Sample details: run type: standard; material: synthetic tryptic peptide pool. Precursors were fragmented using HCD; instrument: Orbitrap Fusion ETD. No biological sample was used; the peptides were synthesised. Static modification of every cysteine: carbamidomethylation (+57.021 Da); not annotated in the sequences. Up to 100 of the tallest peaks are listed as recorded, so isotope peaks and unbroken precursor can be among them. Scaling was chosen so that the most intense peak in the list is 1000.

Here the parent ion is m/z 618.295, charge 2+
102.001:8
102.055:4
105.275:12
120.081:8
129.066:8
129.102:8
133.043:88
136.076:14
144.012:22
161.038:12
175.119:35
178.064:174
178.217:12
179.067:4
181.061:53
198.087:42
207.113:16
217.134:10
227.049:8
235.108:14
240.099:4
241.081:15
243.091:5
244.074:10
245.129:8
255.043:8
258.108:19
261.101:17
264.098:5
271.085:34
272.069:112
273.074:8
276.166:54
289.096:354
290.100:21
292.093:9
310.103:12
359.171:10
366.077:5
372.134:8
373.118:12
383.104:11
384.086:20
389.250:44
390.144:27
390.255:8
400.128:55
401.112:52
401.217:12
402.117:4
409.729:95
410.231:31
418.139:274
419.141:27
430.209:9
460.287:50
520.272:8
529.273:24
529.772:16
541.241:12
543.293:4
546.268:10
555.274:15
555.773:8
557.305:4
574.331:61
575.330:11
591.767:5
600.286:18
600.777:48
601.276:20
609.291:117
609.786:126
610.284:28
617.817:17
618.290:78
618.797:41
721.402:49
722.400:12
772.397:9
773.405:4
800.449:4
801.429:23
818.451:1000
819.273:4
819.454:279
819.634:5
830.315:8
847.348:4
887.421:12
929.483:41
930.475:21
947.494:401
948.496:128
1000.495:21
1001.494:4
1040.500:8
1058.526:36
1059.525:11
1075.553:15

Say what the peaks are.
  175.12 y1
  276.17 y2
  389.25 y3
  460.29 y4
  574.33 y5
  721.40 y6
  818.45 y7
  409.73 y7^2
  947.49 y8
  1075.55 y9
  289.10 b2
  418.14 b3
  557.31 y5-NH3
  801.43 y7-NH3
  401.22 y7-NH3^2
  929.48 y8-H2O
  930.48 y8-NH3
  1058.53 y9-NH3
  529.27 y9-H2O^2
  271.09 b2-H2O
  272.07 b2-NH3
  400.13 b3-H2O
  401.11 b3-NH3
  830.32 b7-NH3
  133.04 a1
  261.10 a2
  390.14 a3
  609.29 precursor-H2O^2
  609.79 precursor-NH3^2
  618.29 precursor^2
  217.13 internal PF-CO
  240.10 internal QE-H2O
  245.13 internal PF
  258.11 internal QE
  359.17 internal PFN
  430.21 internal PFNA
  543.29 internal PFNAL
  102.06 immonium E
  120.08 immonium F
  273.07 b2-NH3 isotope
  290.10 b2 isotope
  390.26 y3 isotope
  402.12 b3-NH3 isotope
  410.23 y7^2 isotope
  419.14 b3 isotope
  529.77 y9-H2O^2 isotope
  575.33 y5 isotope
  610.28 precursor-NH3^2 isotope
  618.80 precursor^2 isotope
  722.40 y6 isotope
  819.45 y7 isotope
  948.50 y8 isotope
  1059.53 y9-NH3 isotope

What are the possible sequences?
CQEPFNALTR
Probability: 0.99

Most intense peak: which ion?
m/z 818.451: y7, the last 7 residues (PFNALTR), charge 1+.

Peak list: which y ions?
y1, y2, y3, y4, y5, y6, y7, y8 and y9.

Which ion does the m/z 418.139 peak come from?
The ion b3 accounts for m/z 418.139: the first 3 residues (CQE), charge 1+.